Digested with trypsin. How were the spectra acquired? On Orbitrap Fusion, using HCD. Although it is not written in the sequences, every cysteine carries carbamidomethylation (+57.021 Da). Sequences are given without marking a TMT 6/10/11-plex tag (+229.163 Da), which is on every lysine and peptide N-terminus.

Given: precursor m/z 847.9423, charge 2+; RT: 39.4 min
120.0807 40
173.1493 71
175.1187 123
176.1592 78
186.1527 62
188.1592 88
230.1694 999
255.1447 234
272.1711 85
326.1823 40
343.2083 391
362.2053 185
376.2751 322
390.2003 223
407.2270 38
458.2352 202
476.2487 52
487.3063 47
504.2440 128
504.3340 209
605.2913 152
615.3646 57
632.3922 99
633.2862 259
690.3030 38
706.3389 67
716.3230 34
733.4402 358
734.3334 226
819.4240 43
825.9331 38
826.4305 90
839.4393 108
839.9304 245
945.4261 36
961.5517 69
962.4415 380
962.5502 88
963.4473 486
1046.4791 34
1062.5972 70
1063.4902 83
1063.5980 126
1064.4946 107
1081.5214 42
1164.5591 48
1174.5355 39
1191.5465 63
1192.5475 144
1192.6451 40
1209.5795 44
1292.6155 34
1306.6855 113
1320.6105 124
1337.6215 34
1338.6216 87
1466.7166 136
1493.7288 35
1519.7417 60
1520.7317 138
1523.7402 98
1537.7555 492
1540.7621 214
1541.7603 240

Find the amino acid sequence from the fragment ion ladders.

The precursor ion at m/z 847.9423 carries charge 2+, so its neutral mass is 1693.870 Da.

y ions in order from the C-terminus, measured from water plus a proton (19.018):
y1 376.2751: +357.2573 = K(+229.16)
y2 504.3340: +128.0589 = Q
y3 632.3922: +128.0582 = Q
y4 733.4402: +101.0480 = T
y6 961.5517: +228.1115 = a gap consistent with D + L/I, or E + V, or M + P
y7 1062.5972: +101.0455 = T
MH+ exceeds the last y ion by 632.28, corresponding to a stretch that the mass alone does not identify

b ladder (N-terminus first), start = proton (1.007):
b1 390.2003: +389.1930 = C(+57.02) with the terminal +229.16
b2 504.2440: +114.0437 = N
b3 633.2862: +129.0422 = E
b4 734.3334: +101.0472 = T
b6 962.4415: +228.1081 = a gap consistent with D + L/I, or E + V, or M + P
b7 1063.4902: +101.0487 = T
b8 1191.5465: +128.0563 = Q
Spacing between the final b ion and MH+ minus water: 485.32 = a gap consistent with K(+229.16) + Q

Result: CNET[gap 228.1081]TQQK, incomplete where a mass is shown.

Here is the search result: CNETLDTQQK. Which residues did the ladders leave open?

- LD: calculated 228.111, observed 228.1081
The whole peptide comes to 1693.871 Da, against 1693.870 measured.

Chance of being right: 0.99
Fragment matches: y1 = 376.2751 | y2 = 504.3340 | y3 = 632.3922 | y4 = 733.4402 | y6 = 961.5517 | y7 = 1062.5972 | b1 = 390.2003 | b2 = 504.2440 | b3 = 633.2862 | b4 = 734.3334 | b6 = 962.4415 | b7 = 1063.4902 | b8 = 1191.5465 | y2-NH3 = 487.3063 | y3-NH3 = 615.3646 | b4-H2O = 716.3230 | b6-NH3 = 945.4261 | a1 = 362.2053 | a2 = 476.2487 | a3 = 605.2913 | a4 = 706.3389 | intact tag = 230.1694 | b7+i = 1064.4946